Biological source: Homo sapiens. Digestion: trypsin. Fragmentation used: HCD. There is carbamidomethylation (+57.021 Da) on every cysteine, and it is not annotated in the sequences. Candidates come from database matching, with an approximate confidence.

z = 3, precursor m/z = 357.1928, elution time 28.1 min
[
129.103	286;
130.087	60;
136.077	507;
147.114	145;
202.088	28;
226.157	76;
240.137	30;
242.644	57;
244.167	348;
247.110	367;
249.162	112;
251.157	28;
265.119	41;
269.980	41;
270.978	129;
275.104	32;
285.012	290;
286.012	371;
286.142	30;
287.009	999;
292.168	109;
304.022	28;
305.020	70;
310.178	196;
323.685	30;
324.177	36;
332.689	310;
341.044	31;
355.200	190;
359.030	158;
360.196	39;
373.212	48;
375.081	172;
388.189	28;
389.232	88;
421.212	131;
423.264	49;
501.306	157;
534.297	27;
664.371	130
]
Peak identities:
imm Y	136.077
y2+	244.167
y5++	332.689
y1-H2O+	129.103
y3-H2O+	355.200
y4+	501.306
y1+	147.114
int(YKE)	421.212
y5+	664.371
y6++	389.232
y2-H2O+	226.157
y1-NH3+	130.087
y4-NH3++	242.644
y3+	373.212
a2+	265.119
y5-NH3++	324.177
b2-H2O+	275.104
y5-H2O++	323.685
y4++	251.157
b3-H2O+	388.189
int(IYKE)	534.297
Potential peptides: {"EYIYKEPK": "99%"}
PTMs: none
Molecular formula: C51H76N10O15
Mass error: +6.9 ppm
Observed mass: 1068.557 Da